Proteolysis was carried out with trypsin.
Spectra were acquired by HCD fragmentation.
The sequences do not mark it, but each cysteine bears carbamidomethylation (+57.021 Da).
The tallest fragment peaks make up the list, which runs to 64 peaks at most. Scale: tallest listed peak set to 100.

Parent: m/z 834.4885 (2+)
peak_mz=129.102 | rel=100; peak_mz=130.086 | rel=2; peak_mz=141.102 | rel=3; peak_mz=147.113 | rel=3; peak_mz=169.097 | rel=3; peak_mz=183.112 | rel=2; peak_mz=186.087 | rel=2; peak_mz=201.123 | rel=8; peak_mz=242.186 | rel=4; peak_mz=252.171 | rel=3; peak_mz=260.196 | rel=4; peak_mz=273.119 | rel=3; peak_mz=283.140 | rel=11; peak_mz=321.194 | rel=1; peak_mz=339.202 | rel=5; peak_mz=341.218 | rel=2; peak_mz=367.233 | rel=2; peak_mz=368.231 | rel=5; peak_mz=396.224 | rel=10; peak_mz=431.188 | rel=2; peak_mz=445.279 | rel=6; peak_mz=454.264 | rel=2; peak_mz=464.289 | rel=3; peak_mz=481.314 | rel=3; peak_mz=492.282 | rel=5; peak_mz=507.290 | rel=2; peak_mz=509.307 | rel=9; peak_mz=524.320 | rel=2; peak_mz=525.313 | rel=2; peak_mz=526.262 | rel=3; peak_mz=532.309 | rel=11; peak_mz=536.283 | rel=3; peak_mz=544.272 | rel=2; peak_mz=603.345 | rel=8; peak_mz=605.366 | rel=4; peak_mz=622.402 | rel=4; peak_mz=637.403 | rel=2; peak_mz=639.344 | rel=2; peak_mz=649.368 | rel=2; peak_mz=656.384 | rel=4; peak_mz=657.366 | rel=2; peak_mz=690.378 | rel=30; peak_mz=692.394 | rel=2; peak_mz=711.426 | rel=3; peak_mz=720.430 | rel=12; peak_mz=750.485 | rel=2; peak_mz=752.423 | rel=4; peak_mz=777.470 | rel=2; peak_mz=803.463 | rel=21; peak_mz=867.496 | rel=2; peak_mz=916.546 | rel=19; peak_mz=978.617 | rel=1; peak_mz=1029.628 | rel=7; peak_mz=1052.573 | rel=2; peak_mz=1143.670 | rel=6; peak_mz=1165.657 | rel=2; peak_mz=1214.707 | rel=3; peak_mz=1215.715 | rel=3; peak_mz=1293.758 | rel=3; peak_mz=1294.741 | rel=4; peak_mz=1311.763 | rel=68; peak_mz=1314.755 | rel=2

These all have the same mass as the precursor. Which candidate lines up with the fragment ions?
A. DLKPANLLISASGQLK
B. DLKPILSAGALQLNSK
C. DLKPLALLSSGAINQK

Pick A, DLKPANLLISASGQLK.

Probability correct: 0.99
Ion assignments: y1-H2O at 129.102 | y1-NH3 at 130.086 | internal PA-CO at 141.102 | y1 at 147.113 | internal PA at 169.097 | internal AN at 186.087 | a2 at 201.123 | y2-H2O at 242.186 | y2 at 260.196 | internal SGQ at 273.119 | internal PAN at 283.140 | b3-H2O at 339.202 | internal NLL at 341.218 | internal PANL at 396.224 | y4 at 445.279 | b4 at 454.264 | b5-H2O at 507.290 | internal PANLL at 509.307 | y5 at 532.309 | y6 at 603.345 | b6 at 639.344 | y13(2+) at 656.384 | y7 at 690.378 | y14-H2O(2+) at 711.426 | y14(2+) at 720.430 | b7 at 752.423 | y8 at 803.463 | y9 at 916.546 | y10 at 1029.628 | y11 at 1143.670 | y12 at 1214.707 | y12 13C at 1215.715 | y13-H2O at 1293.758 | y13-NH3 at 1294.741 | y13 at 1311.763